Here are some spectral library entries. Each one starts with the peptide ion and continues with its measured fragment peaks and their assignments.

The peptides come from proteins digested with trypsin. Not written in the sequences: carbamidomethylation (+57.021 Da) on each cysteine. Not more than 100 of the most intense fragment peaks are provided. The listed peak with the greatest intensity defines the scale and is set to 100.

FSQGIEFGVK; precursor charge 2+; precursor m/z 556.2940
    Mz:81.267; y:1
    Mz:81.709; y:2
    Mz:84.045; y:25; ann:imm. E-H2O
    Mz:84.082; y:17; ann:imm. K-NH3
    Mz:85.011; y:8
    Mz:86.097; y:38; ann:imm. L/I
    Mz:92.017; y:8
    Mz:101.072; y:17; ann:imm. Q
    Mz:102.056; y:3; ann:imm. E
    Mz:103.054; y:2
    Mz:104.053; y:2
    Mz:110.072; y:14
    Mz:118.499; y:2
    Mz:120.081; y:100; ann:imm. F
    Mz:129.103; y:16; ann:y1-H2O
    Mz:130.086; y:10; ann:y1-NH3
    Mz:136.076; y:8
    Mz:141.067; y:2
    Mz:143.118; y:2
    Mz:147.113; y:20; ann:y1
    Mz:157.133; y:2
    Mz:159.113; y:10
    Mz:162.092; y:4
    Mz:181.061; y:2
    Mz:185.165; y:7
    Mz:191.119; y:4
    Mz:199.181; y:3
    Mz:201.124; y:6
    Mz:204.133; y:2
    Mz:207.114; y:22; ann:a2
    Mz:210.025; y:3
    Mz:216.098; y:3; ann:internal SQ
    Mz:217.099; y:2; ann:b2-H2O
    Mz:234.145; y:2
    Mz:235.108; y:12; ann:b2
    Mz:247.994; y:2
    Mz:249.123; y:2
    Mz:251.100; y:2
    Mz:254.150; y:2
    Mz:267.118; y:3
    Mz:267.146; y:2
    Mz:287.214; y:2
    Mz:298.009; y:1
    Mz:303.203; y:6; ann:y3
    Mz:364.149; y:2
    Mz:430.238; y:6; ann:y8-H2O^2
    Mz:450.270; y:10; ann:y4
    Mz:490.713; y:2
    Mz:546.283; y:4
    Mz:547.274; y:7
    Mz:561.302; y:2; ann:y5-H2O
    Mz:579.312; y:9; ann:y5
    Mz:632.323; y:10
    Mz:692.393; y:2; ann:y6
    Mz:738.364; y:3
    Mz:749.421; y:17; ann:y7
    Mz:860.451; y:7; ann:y8-NH3
    Mz:877.482; y:3; ann:y8
Reliability: very high

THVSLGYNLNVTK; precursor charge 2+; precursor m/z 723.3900
    Mz:110.072; y:40; ann:imm. H
    Mz:116.327; y:2
    Mz:120.081; y:11
    Mz:122.071; y:2
    Mz:129.102; y:18; ann:y1-H2O
    Mz:130.087; y:7; ann:y1-NH3
    Mz:136.076; y:11; ann:imm. Y
    Mz:141.066; y:3
    Mz:147.113; y:14; ann:y1
    Mz:158.552; y:1
    Mz:159.092; y:2
    Mz:166.061; y:3
    Mz:167.093; y:7
    Mz:171.326; y:2
    Mz:175.119; y:2
    Mz:177.070; y:3
    Mz:195.088; y:24
    Mz:205.064; y:16
    Mz:209.140; y:2
    Mz:211.119; y:7; ann:a2
    Mz:215.139; y:2
    Mz:221.103; y:2; ann:b2-H2O
    Mz:222.088; y:9
    Mz:226.157; y:6
    Mz:228.134; y:2; ann:internal NL
    Mz:234.465; y:2
    Mz:237.137; y:2
    Mz:239.114; y:100; ann:b2
    Mz:244.166; y:41
    Mz:248.161; y:10; ann:y2
    Mz:267.115; y:2
    Mz:288.134; y:7
    Mz:296.151; y:12
    Mz:299.140; y:2
    Mz:315.167; y:2; ann:internal NVT
    Mz:320.170; y:2; ann:b3-H2O
    Mz:324.143; y:17
    Mz:326.148; y:2
    Mz:334.303; y:2
    Mz:338.182; y:48; ann:b3
    Mz:343.232; y:2
    Mz:352.131; y:26
    Mz:390.129; y:6
    Mz:407.206; y:7; ann:b4-H2O
    Mz:411.180; y:2
    Mz:414.273; y:2
    Mz:418.121; y:8
    Mz:425.213; y:11; ann:b4
    Mz:461.272; y:7; ann:y4
    Mz:483.172; y:2
    Mz:520.288; y:4; ann:b5-H2O
    Mz:538.297; y:2; ann:b5
    Mz:672.858; y:3; ann:y12^2
    Mz:688.390; y:2; ann:y6
    Mz:703.294; y:2
    Mz:714.363; y:3
    Mz:716.338; y:10
    Mz:733.246; y:2
    Mz:801.413; y:15
    Mz:803.431; y:2
    Mz:815.401; y:7
    Mz:837.188; y:2
    Mz:837.374; y:3
    Mz:872.427; y:2; ann:b8
    Mz:908.479; y:20; ann:y8
    Mz:930.432; y:6
    Mz:964.465; y:12
    Mz:970.432; y:2
    Mz:1021.563; y:4; ann:y9
    Mz:1033.499; y:4
    Mz:1035.495; y:3
    Mz:1095.513; y:8
    Mz:1099.549; y:3; ann:b10
    Mz:1108.603; y:32; ann:y10
    Mz:1120.527; y:7
    Mz:1121.530; y:8
    Mz:1207.669; y:27; ann:y11
    Mz:1356.789; y:2
Reliability: very high